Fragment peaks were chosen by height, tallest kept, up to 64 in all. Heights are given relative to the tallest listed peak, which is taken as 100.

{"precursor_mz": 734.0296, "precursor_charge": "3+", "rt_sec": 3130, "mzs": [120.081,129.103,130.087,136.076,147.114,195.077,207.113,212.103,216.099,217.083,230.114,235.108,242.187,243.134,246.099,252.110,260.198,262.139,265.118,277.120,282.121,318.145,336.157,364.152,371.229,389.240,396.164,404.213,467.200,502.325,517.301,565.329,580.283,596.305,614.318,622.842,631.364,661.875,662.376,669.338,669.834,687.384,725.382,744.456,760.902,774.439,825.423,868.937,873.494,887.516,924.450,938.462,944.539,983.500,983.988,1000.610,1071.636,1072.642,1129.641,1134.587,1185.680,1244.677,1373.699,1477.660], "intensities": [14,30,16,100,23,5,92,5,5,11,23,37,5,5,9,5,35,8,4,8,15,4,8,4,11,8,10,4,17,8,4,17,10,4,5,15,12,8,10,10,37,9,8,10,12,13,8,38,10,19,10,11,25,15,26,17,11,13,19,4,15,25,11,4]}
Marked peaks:
  120.081 imm(F)
  129.103 y1-H2O
  130.087 y1-NH3
  136.076 imm(Y)
  147.114 y1
  207.113 a2
  212.103 int TQ-H2O
  216.099 int QS
  217.083 int SE
  230.114 int TQ
  235.108 b2
  242.187 y2-H2O
  243.134 int EI
  260.198 y2
  265.118 int YT
  277.120 int EF
  318.145 b3-H2O
  336.157 b3
  364.152 int SEF
  371.229 y3-H2O
  389.240 y3
  502.325 y4
  565.329 y10^2+
  622.842 y11^2+
  631.364 y5
  744.456 y6
  760.902 y13^2+
  825.423 y14^2+
  868.937 y15^2+
  873.494 y7
  924.450 y16-NH3^2+
  944.539 y8
  983.500 y17^2+
  1129.641 y10
  1244.677 y11
Peptide: AYTQSEFEN(+0.98)GKAEIEIELK [confident, 99%]
Theoretical neutral mass: 2199.0583 Da; Precursor mass error: +3.9 ppm; Explained intensity: 68%; Bonds covered: 15 of 18; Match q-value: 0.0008; Neutral mass: 2199.067 Da; Residues whose order the peaks leave open: A1-Y2, F7-E8, G10-K11

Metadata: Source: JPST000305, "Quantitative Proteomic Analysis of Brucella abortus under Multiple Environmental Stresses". Sample species: Brucella abortus. Proteolytic enzyme: trypsin. Instrument of acquisition: Q Exactive.